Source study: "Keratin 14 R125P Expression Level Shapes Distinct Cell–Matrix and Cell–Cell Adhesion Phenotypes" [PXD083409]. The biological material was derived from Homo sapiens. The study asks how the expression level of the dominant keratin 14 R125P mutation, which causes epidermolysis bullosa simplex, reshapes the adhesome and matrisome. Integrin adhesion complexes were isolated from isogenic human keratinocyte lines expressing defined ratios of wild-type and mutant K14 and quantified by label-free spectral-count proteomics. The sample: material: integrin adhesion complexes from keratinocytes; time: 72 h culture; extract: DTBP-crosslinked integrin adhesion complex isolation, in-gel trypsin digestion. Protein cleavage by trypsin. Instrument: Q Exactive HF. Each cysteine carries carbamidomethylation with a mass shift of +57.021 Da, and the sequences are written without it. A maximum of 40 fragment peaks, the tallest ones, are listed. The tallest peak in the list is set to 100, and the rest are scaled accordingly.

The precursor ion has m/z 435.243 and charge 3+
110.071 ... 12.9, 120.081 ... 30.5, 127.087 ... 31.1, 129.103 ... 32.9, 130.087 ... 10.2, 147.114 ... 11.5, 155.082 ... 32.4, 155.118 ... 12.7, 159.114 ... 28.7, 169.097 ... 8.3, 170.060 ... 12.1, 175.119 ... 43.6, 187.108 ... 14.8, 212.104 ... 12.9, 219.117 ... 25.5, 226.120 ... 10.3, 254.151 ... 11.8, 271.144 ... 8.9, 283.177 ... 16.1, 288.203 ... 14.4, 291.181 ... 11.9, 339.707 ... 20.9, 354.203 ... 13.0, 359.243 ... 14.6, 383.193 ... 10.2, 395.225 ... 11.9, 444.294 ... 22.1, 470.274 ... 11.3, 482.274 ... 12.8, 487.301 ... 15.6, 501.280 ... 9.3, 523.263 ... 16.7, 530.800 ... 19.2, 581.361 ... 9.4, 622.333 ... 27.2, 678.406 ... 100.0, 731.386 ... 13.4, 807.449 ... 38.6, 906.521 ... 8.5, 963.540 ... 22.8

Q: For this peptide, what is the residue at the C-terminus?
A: The residue is arginine (R).

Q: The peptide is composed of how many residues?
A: It has 13 residues.

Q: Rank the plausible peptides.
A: VSGPGVEPHGVLR
Est. probability: 99%

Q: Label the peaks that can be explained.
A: 678.406 -> y6, 175.119 -> y1, 807.449 -> y7, 155.082 -> int GP, 127.087 -> int GP-CO, 159.114 -> a2, 963.540 -> y9, 444.294 -> y4, 339.707 -> y6++, 530.800 -> y10++, 187.108 -> b2, 288.203 -> y2, 354.203 -> y10+++, 110.071 -> immonium H, 212.104 -> int GPG, 482.274 -> y9++, 291.181 -> y5++, 395.225 -> y7-H2O++, 254.151 -> int PGV, 226.120 -> b3-H2O, 383.193 -> int PGVE, 906.521 -> y8, 169.097 -> b2-H2O